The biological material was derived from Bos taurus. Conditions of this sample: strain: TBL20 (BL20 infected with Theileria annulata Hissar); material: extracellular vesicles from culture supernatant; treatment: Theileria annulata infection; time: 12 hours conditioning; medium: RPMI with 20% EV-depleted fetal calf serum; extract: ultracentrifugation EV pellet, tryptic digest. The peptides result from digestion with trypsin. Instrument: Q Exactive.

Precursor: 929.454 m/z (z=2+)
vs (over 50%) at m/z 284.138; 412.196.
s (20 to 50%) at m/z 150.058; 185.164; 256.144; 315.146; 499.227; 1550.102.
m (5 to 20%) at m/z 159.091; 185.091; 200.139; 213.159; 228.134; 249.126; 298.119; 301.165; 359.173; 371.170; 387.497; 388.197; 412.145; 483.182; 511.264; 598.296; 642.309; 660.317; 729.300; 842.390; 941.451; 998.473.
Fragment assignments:
m/z 150.058: y1
m/z 249.126: y2
m/z 660.317: y5
m/z 213.159: b2
m/z 642.309: b6
m/z 842.390: b8
m/z 941.451: b9
m/z 998.473: b10
m/z 359.173: y3-H2O
m/z 185.164: a2
m/z 371.170: internal SPW
m/z 412.196: internal PWQ
m/z 499.227: internal SPWQ
m/z 511.264: internal PWQV
m/z 159.091: immonium W
Best hit: IVEGQDAEVGLSPWQVM, 99%
PTMs: none | Formula: C82H128N20O27S | Share of listed intensity explained: 54% | Cleavages seen: 8 of 16 | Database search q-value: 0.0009 | Organism: Bos taurus | Measured neutral mass: 1856.893 Da | Peptide ends: one end was not made by the enzyme | Stretches of unproven order: I1-V2, E3-D6, A7-E8, L11-S12, P13-Q15